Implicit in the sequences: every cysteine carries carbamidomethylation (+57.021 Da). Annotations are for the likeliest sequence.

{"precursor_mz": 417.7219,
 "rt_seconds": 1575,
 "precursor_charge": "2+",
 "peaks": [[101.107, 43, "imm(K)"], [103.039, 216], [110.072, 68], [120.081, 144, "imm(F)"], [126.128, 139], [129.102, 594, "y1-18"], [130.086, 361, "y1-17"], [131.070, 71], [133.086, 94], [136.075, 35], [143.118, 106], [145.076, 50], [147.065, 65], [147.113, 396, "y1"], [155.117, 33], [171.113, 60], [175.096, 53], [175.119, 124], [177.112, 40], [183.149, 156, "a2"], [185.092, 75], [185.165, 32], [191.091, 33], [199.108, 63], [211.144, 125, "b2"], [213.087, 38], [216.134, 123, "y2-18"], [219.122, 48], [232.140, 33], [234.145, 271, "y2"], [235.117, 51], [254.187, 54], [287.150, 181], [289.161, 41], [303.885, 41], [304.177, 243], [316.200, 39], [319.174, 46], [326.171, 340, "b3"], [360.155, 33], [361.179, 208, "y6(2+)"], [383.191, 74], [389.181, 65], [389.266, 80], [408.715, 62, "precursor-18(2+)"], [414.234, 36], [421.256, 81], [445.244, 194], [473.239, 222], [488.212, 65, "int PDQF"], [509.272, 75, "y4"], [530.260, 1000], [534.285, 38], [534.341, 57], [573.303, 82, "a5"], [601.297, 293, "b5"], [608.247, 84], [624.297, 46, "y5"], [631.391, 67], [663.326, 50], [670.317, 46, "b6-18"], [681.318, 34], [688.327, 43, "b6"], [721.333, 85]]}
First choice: LPDQFSK
Posterior probability: 0.80
Close rivals: PLDM[Oxidation]KSK 0.05
Precursor neutral mass: 833.429 Da

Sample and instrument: Origin (species): Homo sapiens. Sample details: material: right atrium biopsy; clinical group: mitral valve regurgitation; fraction: 7. The enzyme used for digestion was trypsin. Fragment spectra were generated by HCD and measured on Q Exactive.